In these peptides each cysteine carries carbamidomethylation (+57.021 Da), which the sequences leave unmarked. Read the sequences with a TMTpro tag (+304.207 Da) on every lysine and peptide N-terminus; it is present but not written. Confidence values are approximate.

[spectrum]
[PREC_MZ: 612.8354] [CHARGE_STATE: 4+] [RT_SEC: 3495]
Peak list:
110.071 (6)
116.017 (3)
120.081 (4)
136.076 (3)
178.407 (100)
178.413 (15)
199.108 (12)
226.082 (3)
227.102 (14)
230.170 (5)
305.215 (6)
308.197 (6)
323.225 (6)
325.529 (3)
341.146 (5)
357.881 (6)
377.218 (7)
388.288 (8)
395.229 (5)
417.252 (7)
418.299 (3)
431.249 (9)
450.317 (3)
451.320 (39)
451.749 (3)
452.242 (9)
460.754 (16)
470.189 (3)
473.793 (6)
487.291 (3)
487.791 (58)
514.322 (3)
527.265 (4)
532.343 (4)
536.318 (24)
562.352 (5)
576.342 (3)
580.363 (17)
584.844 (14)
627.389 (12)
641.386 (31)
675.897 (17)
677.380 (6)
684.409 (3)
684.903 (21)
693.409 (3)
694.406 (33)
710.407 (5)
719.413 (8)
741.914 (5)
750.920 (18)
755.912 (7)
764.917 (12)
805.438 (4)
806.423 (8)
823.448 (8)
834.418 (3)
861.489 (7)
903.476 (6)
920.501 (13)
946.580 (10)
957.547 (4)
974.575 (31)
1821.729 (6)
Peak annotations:
* 451.320 = y1+
* 580.363 = y2+
* 694.406 = y3+
* 823.448 = y4+
* 920.501 = y5+
* 460.754 = y5++
* 576.342 = b2+
* 861.489 = b4+
* 431.249 = b4++
* 974.575 = b5+
* 487.791 = b5++
* 536.318 = b6++
* 584.844 = b7++
* 641.386 = b8++
* 684.903 = b9++
* 764.917 = b10++
* 562.352 = y2-H2O+
* 677.380 = y3-NH3+
* 805.438 = y4-H2O+
* 806.423 = y4-NH3+
* 903.476 = y5-NH3+
* 451.749 = y5-H2O++
* 452.242 = y5-NH3++
* 957.547 = b5-NH3+
* 675.897 = b9-H2O++
* 755.912 = b10-H2O++
* 946.580 = a5+
* 199.108 = internal PE-CO
* 227.102 = internal PE
* 308.197 = internal IPP
* 341.146 = internal PEN
* 395.229 = internal PPIS
* 470.189 = internal PENE
* 305.215 = cleaved tag
Proposed sequence: RDWVIPPISCPENEK, 0.99
Modifications: only the fixed ones
Theoretical neutral mass: 2447.3128 Da
Mass error: -0.1 ppm
Taxon: Homo sapiens

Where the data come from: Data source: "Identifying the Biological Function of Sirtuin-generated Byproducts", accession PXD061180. This sample is of Homo sapiens origin. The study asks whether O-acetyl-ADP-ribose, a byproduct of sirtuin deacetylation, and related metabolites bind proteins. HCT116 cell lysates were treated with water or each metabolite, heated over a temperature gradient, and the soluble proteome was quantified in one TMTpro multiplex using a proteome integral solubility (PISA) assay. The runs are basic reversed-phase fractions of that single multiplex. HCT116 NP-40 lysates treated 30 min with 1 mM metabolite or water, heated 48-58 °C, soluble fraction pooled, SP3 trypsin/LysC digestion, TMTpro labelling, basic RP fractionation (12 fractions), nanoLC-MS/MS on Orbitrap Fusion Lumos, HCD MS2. Conditions of this sample: strain: HCT116; material: cell lysate; extract: soluble fraction after 48-58 °C heat gradient; multiplexed treatments: water control, O-acetyl-ADP-ribose, ADP-ribose, nicotinamide, NAD, AMP (1 mM each). Protein cleavage by trypsin. Instrument: Orbitrap Fusion Lumos (fragmentation by HCD).